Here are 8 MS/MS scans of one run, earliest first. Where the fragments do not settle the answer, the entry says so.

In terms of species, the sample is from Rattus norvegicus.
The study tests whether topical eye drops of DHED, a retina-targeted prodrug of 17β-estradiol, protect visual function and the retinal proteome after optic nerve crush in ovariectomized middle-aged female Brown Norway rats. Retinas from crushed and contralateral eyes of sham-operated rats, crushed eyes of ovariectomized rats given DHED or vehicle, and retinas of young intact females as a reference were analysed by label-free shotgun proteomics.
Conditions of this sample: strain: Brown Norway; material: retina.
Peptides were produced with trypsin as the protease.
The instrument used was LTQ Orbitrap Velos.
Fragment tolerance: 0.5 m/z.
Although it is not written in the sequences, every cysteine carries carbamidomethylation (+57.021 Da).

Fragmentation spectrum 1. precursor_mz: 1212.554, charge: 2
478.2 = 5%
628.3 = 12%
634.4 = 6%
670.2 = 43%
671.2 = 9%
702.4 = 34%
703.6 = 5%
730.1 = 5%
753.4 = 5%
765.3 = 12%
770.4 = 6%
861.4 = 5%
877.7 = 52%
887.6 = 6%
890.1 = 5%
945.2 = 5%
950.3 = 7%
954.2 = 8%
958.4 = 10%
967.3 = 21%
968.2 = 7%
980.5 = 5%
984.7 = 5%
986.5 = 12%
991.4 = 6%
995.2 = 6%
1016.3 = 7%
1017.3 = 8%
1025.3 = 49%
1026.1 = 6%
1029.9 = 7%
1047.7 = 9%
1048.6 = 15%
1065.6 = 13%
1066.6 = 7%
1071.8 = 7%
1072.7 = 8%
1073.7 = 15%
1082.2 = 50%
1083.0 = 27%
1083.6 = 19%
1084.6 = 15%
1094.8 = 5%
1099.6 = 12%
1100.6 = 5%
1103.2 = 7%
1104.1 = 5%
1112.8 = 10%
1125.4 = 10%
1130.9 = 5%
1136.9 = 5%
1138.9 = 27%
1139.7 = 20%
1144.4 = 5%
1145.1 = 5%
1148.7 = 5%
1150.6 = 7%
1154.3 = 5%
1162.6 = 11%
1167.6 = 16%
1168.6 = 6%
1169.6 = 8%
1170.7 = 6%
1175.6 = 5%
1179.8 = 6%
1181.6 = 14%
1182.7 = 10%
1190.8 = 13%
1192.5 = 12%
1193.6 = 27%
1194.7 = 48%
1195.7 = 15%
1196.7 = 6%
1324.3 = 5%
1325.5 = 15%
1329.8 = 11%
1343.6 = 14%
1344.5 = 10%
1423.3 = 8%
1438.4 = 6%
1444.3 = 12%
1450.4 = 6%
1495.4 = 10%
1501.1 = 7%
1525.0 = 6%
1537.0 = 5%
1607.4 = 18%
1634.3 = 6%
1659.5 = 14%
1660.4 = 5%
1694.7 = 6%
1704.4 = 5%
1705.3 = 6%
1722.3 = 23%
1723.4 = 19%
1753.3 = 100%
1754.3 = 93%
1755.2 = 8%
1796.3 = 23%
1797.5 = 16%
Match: not identified

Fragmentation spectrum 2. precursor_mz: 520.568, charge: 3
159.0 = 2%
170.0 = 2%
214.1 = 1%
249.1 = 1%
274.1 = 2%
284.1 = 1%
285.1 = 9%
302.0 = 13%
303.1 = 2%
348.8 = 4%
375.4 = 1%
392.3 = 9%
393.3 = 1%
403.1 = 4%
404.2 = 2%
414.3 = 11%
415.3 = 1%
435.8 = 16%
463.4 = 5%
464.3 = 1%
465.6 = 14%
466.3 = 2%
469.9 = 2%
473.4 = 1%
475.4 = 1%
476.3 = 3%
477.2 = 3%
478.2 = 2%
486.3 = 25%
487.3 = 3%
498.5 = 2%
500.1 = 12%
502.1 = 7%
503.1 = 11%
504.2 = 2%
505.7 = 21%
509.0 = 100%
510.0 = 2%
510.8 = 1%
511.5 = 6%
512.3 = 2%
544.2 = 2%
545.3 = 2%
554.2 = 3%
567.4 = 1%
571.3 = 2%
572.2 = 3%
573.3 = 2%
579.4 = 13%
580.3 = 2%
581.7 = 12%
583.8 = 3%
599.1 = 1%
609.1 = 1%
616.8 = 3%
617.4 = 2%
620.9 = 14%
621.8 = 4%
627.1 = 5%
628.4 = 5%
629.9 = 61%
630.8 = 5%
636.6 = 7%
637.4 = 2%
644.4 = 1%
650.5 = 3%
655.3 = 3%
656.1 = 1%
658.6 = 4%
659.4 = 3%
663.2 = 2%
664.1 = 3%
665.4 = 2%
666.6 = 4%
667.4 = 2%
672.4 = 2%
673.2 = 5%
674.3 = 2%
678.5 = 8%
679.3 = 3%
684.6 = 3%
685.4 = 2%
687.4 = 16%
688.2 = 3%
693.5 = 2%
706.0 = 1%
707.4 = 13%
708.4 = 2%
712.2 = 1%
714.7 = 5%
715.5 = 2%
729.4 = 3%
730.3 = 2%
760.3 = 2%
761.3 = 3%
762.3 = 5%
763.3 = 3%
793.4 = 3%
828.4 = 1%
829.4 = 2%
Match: WDTWTSSYRSDR (prob. 99%)
Interpreted peaks: {"y6^2": 392.3, "y7^2": 435.8, "y8^2": 486.3, "y9^2": 579.4, "y10^2": 629.9, "y11^2": 687.4, "b2": 302.0, "b3": 403.1, "y10-H2O^2": 620.9}

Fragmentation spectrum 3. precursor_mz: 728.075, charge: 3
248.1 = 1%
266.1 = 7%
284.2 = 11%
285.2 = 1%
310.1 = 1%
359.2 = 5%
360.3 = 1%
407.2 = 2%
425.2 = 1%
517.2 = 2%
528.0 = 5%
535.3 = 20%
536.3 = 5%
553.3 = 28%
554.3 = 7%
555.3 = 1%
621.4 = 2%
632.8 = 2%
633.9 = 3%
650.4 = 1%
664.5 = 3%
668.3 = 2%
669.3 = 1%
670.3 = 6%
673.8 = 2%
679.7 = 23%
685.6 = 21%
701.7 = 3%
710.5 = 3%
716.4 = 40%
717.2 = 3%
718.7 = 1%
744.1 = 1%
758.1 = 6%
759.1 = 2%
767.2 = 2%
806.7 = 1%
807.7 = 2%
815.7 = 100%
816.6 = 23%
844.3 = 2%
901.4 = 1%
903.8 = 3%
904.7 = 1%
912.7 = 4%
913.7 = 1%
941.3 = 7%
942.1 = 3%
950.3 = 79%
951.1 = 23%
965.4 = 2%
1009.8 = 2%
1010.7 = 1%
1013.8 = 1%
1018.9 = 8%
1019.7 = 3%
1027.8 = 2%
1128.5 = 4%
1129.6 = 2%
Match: RSDILLSLRPLHIDGPDHK (prob. 99%)
Interpreted peaks: {"y2": 284.2, "y5": 553.3, "y10": 1128.5, "y16^2": 912.7, "b3": 359.2, "b9^2": 528.0, "b12^2": 701.7, "b13^2": 758.1, "b14^2": 815.7, "b15^2": 844.3, "b17^2": 950.3, "b18^2": 1018.9, "b18^3": 679.7, "y2-H2O": 266.1, "y5-H2O": 535.3, "b3+i": 360.3, "y5+i": 554.3, "y10+i": 1129.6}

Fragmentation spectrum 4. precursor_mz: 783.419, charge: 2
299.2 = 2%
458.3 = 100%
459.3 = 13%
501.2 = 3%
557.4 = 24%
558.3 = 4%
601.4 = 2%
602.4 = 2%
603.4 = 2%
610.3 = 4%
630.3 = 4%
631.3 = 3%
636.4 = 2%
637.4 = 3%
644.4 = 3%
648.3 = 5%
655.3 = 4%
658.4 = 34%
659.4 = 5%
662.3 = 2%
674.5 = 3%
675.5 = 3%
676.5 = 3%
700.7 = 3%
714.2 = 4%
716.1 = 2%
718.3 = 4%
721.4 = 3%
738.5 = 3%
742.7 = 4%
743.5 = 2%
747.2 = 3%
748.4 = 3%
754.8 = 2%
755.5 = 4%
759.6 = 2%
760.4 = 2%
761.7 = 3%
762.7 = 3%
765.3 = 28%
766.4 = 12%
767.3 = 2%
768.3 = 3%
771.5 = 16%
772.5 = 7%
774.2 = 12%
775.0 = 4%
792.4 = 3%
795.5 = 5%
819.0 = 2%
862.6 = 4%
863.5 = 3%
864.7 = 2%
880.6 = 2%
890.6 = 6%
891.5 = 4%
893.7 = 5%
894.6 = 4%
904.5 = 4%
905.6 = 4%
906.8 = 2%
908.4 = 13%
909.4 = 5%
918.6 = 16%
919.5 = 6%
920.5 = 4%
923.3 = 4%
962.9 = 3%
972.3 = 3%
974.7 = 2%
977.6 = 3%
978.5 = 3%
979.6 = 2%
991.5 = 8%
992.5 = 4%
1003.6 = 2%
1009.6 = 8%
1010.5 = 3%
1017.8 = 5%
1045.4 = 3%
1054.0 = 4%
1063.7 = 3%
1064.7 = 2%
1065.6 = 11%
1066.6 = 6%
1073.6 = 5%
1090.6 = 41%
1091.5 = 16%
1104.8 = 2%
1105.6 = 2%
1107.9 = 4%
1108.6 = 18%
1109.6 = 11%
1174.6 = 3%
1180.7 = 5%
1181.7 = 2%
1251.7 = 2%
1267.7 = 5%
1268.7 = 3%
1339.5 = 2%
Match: IGQSDFFLTVPVSR (prob. 99%)
Interpreted peaks: {"y4": 458.3, "y5": 557.4, "y6": 658.4, "y7": 771.5, "y8": 918.6, "y9": 1065.6, "y10": 1180.7, "y11": 1267.7, "b3": 299.2, "b5": 501.2, "b6": 648.3, "b7": 795.5, "b8": 908.4, "b9": 1009.6, "b10": 1108.6, "b6-H2O": 630.3, "b9-H2O": 991.5, "b10-H2O": 1090.6, "parent-H2O^2": 774.2, "y4+i": 459.3, "y5+i": 558.3, "y6+i": 659.4, "y7+i": 772.5, "b8+i": 909.4, "y8+i": 919.5, "b9+i": 1010.5, "y9+i": 1066.6, "b10+i": 1109.6, "y10+i": 1181.7, "y11+i": 1268.7}

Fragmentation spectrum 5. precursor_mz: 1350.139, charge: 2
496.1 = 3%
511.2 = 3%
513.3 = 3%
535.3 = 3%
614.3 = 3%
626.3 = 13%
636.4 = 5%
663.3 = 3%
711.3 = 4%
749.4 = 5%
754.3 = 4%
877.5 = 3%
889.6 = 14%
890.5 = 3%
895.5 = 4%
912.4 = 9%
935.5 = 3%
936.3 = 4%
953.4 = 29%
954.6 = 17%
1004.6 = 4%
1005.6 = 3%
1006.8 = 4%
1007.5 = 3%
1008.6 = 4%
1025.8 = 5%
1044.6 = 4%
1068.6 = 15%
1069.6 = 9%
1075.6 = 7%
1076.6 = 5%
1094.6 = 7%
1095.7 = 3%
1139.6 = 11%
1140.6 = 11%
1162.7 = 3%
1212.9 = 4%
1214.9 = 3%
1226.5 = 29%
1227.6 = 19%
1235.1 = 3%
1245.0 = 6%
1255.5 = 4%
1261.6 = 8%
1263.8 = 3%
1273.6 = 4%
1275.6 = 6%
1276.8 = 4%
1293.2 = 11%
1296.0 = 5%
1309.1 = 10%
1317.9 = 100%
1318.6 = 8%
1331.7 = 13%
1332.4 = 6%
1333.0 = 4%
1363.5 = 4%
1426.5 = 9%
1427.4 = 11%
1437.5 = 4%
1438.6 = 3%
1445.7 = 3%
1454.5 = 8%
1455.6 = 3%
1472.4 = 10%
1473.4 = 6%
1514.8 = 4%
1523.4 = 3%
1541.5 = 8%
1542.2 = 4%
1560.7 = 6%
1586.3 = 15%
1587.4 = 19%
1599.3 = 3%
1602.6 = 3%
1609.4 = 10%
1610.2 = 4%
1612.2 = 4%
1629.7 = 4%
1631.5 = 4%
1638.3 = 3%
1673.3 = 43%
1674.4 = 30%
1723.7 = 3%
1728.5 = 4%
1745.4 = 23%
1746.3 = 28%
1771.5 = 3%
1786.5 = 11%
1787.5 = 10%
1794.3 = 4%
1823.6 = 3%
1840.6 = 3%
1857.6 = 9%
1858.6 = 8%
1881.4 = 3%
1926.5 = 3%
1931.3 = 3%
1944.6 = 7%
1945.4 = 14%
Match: no confident match

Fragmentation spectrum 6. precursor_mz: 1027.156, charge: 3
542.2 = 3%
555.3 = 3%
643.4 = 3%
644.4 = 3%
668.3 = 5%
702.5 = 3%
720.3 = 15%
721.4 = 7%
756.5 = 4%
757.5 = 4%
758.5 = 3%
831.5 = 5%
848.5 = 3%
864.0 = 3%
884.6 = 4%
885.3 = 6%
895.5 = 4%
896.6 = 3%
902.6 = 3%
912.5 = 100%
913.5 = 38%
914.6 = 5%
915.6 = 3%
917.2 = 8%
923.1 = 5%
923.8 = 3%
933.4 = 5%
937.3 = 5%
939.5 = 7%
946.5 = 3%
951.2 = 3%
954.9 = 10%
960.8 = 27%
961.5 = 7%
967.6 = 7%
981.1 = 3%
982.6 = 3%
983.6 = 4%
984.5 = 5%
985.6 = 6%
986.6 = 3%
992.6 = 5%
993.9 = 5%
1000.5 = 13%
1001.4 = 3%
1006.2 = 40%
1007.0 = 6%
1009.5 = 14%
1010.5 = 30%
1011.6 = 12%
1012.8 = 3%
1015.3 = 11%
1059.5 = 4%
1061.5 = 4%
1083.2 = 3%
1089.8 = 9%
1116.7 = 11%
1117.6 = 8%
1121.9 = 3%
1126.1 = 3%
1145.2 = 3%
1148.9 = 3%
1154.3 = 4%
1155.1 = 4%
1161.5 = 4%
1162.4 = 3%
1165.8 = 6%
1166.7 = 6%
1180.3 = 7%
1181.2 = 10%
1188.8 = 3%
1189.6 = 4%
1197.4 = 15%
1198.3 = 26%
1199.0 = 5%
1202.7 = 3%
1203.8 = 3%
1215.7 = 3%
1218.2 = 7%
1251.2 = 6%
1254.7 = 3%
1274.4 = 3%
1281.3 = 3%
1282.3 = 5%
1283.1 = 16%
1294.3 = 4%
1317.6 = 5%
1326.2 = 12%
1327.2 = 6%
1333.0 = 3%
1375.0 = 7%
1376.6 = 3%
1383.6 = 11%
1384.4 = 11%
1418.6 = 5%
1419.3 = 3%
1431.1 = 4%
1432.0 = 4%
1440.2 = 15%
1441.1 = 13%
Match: TVLDSGISELMTHM(+15.99)WFVMHQPHAGNPK (prob. 80%); TVLDSGISELM(+15.99)THMWFVMHQPHAGNPK (prob. 10%); TVLDSGISELMTHMWFVM(+15.99)HQPHAGNPK (prob. 5%)
The site of the modification is ambiguous.
Interpreted peaks, taking the likeliest candidate: {"y7": 720.3, "y18^2": 1089.8, "y23^2": 1326.2, "y24^2": 1383.6, "y25^2": 1440.2, "y25^3": 960.8, "b10": 1015.3, "b19^2 or y10": 1116.7, "y20^2 or y11-H2O": 1197.4, "y7+i": 721.4}

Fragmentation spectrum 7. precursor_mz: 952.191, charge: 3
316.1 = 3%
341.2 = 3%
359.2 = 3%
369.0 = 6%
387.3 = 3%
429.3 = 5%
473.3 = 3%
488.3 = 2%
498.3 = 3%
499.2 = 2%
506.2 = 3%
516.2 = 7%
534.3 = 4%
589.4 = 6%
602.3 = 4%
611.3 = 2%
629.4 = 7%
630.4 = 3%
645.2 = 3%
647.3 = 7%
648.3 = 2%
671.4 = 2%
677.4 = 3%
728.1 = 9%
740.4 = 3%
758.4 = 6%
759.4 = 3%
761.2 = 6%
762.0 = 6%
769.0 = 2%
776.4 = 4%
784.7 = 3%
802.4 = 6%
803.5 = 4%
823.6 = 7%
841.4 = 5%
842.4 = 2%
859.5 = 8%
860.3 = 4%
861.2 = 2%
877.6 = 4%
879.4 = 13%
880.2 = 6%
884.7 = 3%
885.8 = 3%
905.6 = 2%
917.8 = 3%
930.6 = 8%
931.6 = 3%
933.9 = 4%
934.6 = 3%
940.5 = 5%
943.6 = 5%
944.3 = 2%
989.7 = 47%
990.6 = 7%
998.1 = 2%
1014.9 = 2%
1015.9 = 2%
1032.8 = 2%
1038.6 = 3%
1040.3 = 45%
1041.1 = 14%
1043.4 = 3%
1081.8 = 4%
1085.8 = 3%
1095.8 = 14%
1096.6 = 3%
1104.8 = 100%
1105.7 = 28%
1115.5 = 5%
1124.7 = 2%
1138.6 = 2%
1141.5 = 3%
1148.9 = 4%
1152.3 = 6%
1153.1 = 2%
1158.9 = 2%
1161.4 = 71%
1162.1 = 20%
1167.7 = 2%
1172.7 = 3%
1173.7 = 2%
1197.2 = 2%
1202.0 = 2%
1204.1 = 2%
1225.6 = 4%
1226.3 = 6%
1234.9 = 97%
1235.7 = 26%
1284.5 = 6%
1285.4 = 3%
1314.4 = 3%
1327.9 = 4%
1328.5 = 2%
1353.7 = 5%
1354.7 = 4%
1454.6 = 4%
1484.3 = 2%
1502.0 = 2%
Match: LSSVFIETPISLITPSHGASLSLGSNVK (prob. 99%)
Interpreted peaks: {"y14": 1353.7, "y14^2": 677.4, "y15^2": 728.1, "y20^2": 989.7, "y21^2": 1040.3, "y22^2": 1104.8, "y23^2": 1161.4, "y24^2": 1234.9, "y26^2": 1327.9, "b4": 387.3, "b5": 534.3, "b6": 647.3, "b7": 776.4, "b8": 877.6, "y4-H2O": 429.3, "y22-H2O^2": 1095.8, "b8-H2O": 859.5, "b6+i": 648.3, "b8-H2O+i": 860.3}

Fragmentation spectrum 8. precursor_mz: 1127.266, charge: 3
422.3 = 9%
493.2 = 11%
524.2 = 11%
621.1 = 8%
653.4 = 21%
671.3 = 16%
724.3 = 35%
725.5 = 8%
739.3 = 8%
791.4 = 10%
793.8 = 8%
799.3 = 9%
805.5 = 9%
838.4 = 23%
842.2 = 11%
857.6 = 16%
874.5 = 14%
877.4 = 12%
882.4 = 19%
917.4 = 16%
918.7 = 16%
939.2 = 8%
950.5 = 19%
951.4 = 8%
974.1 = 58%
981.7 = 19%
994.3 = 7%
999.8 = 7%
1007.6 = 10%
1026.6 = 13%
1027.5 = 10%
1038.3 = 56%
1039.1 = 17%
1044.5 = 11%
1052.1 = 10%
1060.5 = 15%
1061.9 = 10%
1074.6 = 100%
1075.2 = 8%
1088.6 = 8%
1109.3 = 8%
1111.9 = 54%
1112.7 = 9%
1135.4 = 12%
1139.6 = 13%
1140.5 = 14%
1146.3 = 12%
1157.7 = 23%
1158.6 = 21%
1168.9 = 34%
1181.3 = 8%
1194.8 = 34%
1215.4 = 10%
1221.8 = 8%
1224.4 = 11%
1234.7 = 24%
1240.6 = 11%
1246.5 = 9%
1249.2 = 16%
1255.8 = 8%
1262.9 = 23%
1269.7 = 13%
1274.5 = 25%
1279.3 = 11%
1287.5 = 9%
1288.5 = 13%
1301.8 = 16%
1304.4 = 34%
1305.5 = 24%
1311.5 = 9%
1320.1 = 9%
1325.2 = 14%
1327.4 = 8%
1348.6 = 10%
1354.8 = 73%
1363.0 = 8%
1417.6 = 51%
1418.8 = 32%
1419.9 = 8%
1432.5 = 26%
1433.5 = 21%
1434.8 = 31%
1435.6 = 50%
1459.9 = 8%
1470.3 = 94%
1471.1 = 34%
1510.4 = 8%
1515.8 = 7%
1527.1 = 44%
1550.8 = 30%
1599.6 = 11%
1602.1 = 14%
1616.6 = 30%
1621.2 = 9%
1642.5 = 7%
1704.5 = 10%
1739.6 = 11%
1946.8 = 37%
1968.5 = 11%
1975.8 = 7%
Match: unidentified